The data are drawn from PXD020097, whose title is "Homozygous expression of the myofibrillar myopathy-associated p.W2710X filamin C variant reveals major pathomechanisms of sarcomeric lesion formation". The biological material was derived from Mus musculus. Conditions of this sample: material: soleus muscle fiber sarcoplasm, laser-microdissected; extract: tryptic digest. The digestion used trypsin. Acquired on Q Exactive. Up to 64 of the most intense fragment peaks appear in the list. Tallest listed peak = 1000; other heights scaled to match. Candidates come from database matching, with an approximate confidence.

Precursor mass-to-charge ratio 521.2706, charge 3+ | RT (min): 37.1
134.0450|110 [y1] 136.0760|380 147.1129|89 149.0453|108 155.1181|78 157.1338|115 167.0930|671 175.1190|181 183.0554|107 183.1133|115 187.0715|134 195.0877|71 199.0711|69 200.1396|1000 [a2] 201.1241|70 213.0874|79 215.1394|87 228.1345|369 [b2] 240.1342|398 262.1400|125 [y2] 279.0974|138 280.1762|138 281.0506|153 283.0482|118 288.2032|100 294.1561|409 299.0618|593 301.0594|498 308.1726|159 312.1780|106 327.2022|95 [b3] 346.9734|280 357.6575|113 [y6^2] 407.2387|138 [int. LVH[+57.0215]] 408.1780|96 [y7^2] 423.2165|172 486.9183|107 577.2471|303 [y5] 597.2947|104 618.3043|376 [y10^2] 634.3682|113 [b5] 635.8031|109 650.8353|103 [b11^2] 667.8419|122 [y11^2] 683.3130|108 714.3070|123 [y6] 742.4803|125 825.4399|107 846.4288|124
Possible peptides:
- NLVH[+57.0215]IITHGEEKD: 70%
Precursor neutral mass: 1560.790 Da